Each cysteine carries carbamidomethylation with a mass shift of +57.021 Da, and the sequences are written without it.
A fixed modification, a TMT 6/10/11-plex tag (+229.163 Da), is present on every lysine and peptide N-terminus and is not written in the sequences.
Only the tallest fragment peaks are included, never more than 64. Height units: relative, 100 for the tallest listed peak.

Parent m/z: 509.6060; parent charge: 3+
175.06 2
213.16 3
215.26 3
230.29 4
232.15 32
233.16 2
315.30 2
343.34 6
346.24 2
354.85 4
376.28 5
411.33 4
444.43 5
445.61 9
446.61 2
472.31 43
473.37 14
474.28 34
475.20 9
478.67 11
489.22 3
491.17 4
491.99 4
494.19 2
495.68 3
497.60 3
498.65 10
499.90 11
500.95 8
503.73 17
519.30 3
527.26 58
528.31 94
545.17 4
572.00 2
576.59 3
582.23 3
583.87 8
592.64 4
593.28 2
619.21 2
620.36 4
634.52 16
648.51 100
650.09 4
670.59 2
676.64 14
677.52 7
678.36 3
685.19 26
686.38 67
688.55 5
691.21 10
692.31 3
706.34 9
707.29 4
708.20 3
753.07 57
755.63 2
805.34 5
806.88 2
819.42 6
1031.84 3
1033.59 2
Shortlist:
  IEFSLPDLEGR, carrying a sodium ion in place of a proton (+21.982 Da) at an undetermined site (fairly high, 90%)
Organism: Homo sapiens
Peak identities:
- 175.06: y1
- 232.15: y2
- 315.30: a1
- 343.34: b1
- 354.85: y6(2+)
- 411.33: y7(2+)
- 472.31: b2
- 473.37: b2 iso1
- 474.28: y4
- 475.20: y4 iso1
- 503.73: p-H2O(3+)
- 527.26: b7(2+)
- 528.31: y9(2+)
- 648.51: b9(2+)
- 676.64: b10(2+)
- 706.34: b4
- 707.29: b4 iso1
- 819.42: b5

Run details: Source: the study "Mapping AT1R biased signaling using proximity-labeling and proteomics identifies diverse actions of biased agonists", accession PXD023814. Sample from Homo sapiens. Sample conditions: material: cells (streptavidin-enriched proximity-labeled proteins); genotype: doxycycline-inducible AT1R-APEX overexpression; extract: biotin-streptavidin enrichment; method: TMT multiplexed labeling, Orbitrap. For digestion, trypsin was used. The peptide ions were fragmented by CID. Fragment tolerance: 0.5 m/z.